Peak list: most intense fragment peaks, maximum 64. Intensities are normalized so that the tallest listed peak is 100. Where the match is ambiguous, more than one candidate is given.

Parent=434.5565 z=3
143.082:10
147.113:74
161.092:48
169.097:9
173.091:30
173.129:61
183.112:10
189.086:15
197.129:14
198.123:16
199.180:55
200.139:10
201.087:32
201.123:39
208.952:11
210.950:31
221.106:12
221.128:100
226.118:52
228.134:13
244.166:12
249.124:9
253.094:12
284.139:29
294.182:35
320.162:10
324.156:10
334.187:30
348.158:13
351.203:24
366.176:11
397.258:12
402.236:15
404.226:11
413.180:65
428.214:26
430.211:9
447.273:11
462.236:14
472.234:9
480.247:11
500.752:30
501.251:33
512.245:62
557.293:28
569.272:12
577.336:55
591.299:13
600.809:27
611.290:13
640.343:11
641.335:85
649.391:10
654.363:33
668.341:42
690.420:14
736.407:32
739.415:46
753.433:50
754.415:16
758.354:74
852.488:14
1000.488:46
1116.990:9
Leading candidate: TSLGK[+57.0215]FMEGFK (90%)
Calculated mass: 1300.6486 Da; Precursor error: -0.7 ppm; Share of listed intensity explained: 28%; Cleavages seen: 10 of 10; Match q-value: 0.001; Protein match: Small ribosomal subunit protein bS6 (rpsF, Q6MRP3); Precursor neutral mass: 1300.648 Da
Fragment assignments:
* 147.113 = y1
* 161.092 = a2
* 189.086 = b2
* 294.182 = y2
* 351.203 = y3
* 462.236 = y4-H2O
* 472.234 = y7++
* 480.247 = y4
* 500.752 = y8++
* 501.251 = y8++ isotope
* 557.293 = y9++
* 569.272 = b10-H2O++
* 600.809 = y10++
* 611.290 = y5
* 758.354 = y6
* 1000.488 = y8

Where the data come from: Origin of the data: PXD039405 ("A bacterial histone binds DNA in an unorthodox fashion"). The study tests whether the histone-fold protein Bd0055 is an abundant chromatin component in the predatory bacterium Bdellovibrio bacteriovorus. Label-free proteomics was done on whole cell extracts of attack-phase cells and on sucrose-gradient fractions (soluble top fraction versus nucleoid fraction) to measure protein abundance and nucleoid enrichment. This deposit holds whole cell extract runs and top-fraction runs, each in duplicate. The sample: organism: Bdellovibrio bacteriovorus; material: cells; extract: whole cell extract; method: Q Exactive, HCD, 120 min gradient. The protease here was trypsin. MS/MS fragmentation: HCD.